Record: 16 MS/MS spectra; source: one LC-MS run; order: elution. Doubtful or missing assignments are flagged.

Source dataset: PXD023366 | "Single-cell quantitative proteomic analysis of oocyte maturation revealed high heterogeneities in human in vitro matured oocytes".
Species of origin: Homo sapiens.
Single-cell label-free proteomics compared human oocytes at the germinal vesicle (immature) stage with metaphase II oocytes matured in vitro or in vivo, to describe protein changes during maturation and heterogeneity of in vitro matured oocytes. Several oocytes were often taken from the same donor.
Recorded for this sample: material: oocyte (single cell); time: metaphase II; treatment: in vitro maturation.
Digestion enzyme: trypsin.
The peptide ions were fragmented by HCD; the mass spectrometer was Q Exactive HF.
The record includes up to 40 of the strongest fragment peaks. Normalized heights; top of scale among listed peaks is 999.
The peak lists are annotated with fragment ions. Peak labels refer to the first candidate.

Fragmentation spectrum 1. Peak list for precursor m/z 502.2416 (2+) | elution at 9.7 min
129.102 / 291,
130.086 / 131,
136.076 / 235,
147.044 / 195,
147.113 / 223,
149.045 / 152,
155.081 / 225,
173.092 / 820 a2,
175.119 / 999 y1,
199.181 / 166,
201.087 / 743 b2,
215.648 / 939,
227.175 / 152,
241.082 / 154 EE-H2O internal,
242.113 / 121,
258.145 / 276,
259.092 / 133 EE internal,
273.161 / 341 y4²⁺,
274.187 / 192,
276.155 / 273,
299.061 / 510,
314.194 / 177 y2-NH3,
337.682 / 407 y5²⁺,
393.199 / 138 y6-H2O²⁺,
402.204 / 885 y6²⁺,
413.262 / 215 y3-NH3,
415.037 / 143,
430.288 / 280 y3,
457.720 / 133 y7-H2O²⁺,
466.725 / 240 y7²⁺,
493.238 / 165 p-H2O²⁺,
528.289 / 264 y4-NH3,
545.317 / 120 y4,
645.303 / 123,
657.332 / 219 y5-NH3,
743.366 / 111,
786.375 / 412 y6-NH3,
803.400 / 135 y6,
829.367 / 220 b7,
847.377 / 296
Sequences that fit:
- AEEEDVRR: 99%
Matched intensity: 60%

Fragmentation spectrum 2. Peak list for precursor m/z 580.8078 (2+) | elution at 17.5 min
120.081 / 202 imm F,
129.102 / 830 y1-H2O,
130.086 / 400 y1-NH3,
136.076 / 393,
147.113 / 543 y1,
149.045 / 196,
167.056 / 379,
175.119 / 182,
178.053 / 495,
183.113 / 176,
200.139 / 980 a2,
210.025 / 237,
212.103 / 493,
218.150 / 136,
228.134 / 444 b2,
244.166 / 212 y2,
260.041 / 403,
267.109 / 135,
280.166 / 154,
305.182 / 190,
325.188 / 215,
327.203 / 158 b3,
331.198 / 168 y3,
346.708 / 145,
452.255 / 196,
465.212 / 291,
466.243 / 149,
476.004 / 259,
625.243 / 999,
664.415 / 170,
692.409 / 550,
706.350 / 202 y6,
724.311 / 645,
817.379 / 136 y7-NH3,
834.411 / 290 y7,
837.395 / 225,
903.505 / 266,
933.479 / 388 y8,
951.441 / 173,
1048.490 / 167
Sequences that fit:
- NLVQNNFSPK: 99%
Matched intensity: 38%

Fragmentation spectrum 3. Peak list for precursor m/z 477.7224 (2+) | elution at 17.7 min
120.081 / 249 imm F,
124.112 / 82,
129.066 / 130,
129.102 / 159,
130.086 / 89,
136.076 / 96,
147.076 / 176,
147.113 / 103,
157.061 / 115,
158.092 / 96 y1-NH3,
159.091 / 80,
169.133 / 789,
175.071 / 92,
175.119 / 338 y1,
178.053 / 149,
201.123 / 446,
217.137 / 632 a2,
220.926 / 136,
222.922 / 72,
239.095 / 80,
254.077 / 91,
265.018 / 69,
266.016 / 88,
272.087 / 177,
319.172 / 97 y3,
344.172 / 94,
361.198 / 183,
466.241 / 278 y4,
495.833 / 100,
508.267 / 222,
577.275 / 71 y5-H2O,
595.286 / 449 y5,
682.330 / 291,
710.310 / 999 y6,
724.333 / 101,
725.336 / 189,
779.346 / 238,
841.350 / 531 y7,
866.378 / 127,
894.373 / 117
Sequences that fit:
- IMDEFGSR: 99%
Matched intensity: 43%

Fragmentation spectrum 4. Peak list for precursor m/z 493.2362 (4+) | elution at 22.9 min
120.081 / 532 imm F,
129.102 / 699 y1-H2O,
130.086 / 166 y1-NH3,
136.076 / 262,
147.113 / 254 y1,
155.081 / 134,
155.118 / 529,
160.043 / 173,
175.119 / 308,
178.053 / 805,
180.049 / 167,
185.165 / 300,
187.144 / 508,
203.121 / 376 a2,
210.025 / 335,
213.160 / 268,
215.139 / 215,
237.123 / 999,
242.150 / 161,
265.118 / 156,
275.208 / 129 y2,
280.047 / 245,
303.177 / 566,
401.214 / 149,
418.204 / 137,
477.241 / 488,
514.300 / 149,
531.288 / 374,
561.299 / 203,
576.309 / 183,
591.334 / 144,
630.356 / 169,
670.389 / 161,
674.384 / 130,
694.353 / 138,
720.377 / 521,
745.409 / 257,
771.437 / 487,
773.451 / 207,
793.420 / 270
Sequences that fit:
- VMC[Carbamidomethyl]TAFHDNEETFLKK: 60%

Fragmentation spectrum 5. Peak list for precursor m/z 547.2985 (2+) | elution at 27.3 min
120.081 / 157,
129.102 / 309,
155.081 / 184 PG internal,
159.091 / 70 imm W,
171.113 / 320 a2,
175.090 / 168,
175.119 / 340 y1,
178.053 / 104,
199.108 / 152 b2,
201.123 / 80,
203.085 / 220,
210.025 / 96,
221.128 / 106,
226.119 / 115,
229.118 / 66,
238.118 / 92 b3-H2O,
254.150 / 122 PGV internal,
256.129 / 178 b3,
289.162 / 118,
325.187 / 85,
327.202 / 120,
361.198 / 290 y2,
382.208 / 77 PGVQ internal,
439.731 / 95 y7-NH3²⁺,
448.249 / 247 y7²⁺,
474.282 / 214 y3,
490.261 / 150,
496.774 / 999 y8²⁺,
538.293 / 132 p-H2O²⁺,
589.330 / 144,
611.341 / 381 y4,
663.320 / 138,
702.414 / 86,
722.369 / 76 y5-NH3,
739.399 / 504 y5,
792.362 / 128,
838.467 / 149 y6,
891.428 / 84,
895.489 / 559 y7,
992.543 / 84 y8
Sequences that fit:
- TPGVQHLWR: 99%
Matched intensity: 68%

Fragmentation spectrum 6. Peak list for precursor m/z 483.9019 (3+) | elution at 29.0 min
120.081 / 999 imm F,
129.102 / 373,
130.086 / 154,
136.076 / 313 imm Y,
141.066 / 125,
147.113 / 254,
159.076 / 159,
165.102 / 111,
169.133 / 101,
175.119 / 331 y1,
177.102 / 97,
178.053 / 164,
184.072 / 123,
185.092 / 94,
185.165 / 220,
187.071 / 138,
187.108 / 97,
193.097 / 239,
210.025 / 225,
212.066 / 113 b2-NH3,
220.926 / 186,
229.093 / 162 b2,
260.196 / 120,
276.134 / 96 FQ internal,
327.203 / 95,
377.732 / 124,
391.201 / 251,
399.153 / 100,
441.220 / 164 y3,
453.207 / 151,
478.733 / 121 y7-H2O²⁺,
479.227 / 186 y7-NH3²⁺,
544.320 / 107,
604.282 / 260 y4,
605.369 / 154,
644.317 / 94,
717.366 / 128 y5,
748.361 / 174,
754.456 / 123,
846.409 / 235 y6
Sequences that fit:
- NNVFQEIYHER picked at isotope +1: 98%
Matched intensity: 42%

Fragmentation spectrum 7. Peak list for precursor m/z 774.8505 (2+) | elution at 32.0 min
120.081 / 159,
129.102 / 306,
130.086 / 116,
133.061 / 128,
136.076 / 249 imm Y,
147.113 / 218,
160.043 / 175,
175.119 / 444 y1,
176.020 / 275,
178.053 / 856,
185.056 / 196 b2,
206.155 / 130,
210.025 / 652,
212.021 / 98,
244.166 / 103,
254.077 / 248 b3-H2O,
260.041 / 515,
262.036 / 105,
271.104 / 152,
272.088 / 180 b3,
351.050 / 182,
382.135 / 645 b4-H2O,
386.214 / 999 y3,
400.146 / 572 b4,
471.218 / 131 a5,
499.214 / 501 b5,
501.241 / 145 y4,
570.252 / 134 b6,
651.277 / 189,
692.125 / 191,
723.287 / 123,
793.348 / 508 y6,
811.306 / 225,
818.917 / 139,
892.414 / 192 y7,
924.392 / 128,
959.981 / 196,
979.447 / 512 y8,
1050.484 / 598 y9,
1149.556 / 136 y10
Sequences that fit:
- SN[Ammonia-loss]SQVASVYEDPNR: 70%

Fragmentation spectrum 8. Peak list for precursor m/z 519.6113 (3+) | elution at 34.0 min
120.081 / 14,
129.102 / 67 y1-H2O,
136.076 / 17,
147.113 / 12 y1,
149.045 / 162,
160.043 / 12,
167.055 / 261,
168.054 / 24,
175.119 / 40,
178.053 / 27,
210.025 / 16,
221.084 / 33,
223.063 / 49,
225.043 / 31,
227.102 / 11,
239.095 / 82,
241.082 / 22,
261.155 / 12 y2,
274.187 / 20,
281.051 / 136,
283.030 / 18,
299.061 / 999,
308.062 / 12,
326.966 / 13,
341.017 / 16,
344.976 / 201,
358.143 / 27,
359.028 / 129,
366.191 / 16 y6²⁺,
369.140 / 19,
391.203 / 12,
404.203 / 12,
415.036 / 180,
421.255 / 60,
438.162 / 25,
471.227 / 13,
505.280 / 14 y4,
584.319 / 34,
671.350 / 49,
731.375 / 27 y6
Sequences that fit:
- LKPMEINPEMLNK: 75%

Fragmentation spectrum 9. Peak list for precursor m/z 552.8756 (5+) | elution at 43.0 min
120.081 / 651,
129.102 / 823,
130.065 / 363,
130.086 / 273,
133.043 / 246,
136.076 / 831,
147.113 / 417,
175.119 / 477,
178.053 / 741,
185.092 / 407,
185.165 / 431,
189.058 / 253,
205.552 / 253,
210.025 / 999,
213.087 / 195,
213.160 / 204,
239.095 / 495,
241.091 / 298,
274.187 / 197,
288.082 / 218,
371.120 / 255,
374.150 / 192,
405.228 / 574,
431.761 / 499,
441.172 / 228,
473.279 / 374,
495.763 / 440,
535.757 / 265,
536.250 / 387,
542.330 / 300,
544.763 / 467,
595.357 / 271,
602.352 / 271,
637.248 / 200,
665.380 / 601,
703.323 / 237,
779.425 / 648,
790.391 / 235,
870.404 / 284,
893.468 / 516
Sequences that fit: unknown

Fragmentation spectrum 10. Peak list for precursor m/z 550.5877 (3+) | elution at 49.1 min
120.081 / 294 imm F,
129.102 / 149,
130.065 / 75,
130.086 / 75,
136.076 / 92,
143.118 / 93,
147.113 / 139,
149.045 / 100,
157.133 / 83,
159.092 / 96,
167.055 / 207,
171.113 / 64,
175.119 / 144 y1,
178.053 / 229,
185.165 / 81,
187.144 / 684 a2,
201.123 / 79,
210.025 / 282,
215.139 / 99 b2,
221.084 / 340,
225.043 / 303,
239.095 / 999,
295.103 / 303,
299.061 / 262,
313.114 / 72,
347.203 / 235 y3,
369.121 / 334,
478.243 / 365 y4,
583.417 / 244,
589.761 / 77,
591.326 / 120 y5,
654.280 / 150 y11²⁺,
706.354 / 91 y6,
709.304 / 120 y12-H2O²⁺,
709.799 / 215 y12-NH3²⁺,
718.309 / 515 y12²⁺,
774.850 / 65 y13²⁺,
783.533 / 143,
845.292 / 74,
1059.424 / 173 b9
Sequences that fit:
- TLQESSFEDIMATR, carrying a sodium ion in place of a proton (+21.982 Da) at an undetermined site: 90%

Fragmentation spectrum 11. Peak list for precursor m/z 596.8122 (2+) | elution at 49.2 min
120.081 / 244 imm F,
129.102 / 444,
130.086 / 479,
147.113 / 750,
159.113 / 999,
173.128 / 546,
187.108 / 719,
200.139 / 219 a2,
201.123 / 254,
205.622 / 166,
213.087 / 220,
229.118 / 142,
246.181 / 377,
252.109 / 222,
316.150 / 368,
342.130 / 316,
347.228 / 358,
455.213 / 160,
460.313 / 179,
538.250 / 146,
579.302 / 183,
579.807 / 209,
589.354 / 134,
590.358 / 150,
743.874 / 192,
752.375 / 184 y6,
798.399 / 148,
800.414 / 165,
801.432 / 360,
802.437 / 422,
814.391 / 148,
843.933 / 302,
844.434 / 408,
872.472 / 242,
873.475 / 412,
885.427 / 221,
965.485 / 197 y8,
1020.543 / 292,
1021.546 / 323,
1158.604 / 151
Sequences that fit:
- NLNVFLMGER: 45%

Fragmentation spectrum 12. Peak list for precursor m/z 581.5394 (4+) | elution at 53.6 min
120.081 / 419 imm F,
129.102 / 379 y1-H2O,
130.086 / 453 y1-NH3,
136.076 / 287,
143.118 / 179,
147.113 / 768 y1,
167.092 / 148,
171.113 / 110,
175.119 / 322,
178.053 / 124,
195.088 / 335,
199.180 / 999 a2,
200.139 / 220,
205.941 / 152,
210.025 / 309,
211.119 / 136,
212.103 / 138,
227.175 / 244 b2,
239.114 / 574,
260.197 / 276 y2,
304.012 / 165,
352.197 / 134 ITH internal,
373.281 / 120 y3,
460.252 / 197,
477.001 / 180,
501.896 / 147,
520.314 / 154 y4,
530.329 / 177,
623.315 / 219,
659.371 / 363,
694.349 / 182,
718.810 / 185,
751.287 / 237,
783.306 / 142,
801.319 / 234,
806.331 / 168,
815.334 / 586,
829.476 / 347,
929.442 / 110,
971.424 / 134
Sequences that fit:
- IITHPNFNGNTLDNDIM[Oxidation]LIK with an aluminium ion in place of three protons (+23.958 Da) (unlocalised): 40%

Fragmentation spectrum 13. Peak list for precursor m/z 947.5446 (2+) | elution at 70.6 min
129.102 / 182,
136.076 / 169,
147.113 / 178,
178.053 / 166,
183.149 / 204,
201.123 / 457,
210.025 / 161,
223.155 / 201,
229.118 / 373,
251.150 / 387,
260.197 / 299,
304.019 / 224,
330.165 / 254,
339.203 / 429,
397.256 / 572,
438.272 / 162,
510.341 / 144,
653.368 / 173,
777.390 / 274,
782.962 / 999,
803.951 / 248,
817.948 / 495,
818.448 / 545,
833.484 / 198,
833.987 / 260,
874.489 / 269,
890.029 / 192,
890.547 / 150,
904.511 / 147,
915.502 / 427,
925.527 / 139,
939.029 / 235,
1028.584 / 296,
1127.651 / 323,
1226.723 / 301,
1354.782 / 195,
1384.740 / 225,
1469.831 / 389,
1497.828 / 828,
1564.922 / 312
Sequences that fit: no confident match

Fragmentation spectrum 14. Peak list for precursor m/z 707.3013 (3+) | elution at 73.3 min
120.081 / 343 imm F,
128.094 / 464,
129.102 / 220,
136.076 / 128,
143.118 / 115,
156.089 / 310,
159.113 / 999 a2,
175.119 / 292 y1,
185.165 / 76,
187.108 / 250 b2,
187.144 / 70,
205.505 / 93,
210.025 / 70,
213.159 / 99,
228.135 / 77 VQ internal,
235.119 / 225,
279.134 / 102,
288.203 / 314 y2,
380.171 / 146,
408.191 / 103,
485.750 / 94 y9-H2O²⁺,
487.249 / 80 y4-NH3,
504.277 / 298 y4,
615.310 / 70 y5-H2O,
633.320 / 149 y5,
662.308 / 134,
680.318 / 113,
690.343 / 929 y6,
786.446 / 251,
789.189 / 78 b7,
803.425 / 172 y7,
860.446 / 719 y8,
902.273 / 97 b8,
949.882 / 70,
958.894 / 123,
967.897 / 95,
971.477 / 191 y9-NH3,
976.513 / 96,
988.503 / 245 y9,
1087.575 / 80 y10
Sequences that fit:
- SVFDGDDLMVQGLGESELR and an iron(III) ion in place of three protons (+52.911 Da), position not fixed by the fragments: 90%

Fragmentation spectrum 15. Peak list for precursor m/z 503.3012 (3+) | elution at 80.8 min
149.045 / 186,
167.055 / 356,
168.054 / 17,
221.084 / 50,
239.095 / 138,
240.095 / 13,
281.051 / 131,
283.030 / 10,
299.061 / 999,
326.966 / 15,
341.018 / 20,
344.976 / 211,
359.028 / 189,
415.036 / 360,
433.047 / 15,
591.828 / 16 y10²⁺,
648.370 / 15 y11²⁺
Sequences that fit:
- VLLPESFLIVTVR + a sodium ion in place of a proton (+21.982 Da) (site open): 40%

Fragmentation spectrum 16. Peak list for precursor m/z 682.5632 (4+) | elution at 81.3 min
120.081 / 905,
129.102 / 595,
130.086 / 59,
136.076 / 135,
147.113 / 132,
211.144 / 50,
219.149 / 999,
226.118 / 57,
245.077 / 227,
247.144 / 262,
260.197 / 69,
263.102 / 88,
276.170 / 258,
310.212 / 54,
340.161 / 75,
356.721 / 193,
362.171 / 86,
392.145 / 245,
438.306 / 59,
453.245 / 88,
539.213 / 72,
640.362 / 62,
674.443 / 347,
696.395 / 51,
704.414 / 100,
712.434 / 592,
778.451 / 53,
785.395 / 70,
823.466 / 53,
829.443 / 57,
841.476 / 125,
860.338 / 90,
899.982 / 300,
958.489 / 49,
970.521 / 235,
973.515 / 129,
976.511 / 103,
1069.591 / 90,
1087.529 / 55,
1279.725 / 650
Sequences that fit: unidentified